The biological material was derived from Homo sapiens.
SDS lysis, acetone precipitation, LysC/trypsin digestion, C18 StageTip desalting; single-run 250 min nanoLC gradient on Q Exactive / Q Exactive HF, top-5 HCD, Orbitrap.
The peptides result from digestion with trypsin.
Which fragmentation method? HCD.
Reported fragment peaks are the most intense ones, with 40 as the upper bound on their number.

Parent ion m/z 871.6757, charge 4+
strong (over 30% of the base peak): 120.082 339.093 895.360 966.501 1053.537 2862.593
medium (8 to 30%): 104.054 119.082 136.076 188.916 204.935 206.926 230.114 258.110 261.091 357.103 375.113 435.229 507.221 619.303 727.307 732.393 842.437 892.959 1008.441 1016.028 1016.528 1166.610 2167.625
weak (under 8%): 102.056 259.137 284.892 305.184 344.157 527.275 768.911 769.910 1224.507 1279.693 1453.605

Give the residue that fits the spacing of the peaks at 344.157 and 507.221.
That is a gap of 163.064, so it matches tyrosine (Y) (residue mass 163.063).

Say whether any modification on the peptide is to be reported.
No modification to report.

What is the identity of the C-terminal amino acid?
The residue is lysine (K).

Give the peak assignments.
mz,ion
102.06,Imm-E
104.05,Imm-M
120.08,Imm-F
136.08,Imm-Y
230.11,b2
258.11,internal QE
261.09,internal ME
305.18,y3
344.16,b3
435.23,y8++
507.22,b4
527.28,y10++
619.30,y6
732.39,y7
768.91,y14++
842.44,y15++
892.96,y16++
895.36,b7
966.50,y9
1008.44,b8
1016.03,y18++
1016.53,y18++ isotope
1053.54,y10
1166.61,y11
1279.69,y12
1453.61,b12

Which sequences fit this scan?
1. TQNYMQELMENAVFTFEQLLSPHLQGEASK [99%]

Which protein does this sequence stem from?
Protein Niban 1 (NIBAN1, Q9BZQ8), residues 439 to 468.

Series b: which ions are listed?
b2, b3, b4, b7, b8 and b12.

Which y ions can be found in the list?
y3, y6, y7, y8, y9, y10, y11, y12, y14, y15, y16 and y18.

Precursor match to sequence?
Calculated m/z 871.6694 implies an error of +7.2 ppm.